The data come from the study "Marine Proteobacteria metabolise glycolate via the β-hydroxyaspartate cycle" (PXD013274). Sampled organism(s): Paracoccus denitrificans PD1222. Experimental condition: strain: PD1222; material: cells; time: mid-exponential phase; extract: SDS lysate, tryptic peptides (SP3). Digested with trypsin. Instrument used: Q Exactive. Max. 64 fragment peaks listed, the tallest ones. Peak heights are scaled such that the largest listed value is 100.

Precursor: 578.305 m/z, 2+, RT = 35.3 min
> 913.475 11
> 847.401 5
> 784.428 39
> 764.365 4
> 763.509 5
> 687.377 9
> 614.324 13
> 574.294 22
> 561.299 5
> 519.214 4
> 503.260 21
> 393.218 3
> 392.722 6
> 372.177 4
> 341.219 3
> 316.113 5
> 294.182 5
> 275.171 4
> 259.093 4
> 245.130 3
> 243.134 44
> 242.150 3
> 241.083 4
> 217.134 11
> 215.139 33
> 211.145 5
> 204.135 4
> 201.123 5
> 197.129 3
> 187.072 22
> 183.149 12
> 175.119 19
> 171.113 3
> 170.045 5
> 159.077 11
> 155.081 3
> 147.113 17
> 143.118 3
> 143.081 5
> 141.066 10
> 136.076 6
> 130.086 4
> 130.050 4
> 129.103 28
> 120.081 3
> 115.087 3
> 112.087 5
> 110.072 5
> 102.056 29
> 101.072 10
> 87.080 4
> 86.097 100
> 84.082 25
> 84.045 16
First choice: LEEPLAGEAAR
Posterior probability: 99%
Not ruled out: none close
Formula: C49H82N14O18
Calculated mass: 1154.5932 Da
Matched intensity: 67%
Bond coverage: 6 of 10
Assignments: 175.119 is y1, 503.260 is y5, 574.294 is y6, 687.377 is y7, 784.428 is y8, 392.722 is y8^2+, 913.475 is y9, 243.134 is b2, 372.177 is b3, 215.139 is a2, 115.087 is int AA-CO, 143.081 is int AA, 159.077 is int GE-CO, 183.149 is int PL-CO, 187.072 is int GE, 211.145 is int PL, 241.083 is int EE-H2O, 242.150 is int LAG, 259.093 is int EE, 84.045 is immonium E-H2O, 86.097 is immonium L/I, 102.056 is immonium E, 112.087 is immonium R-NH3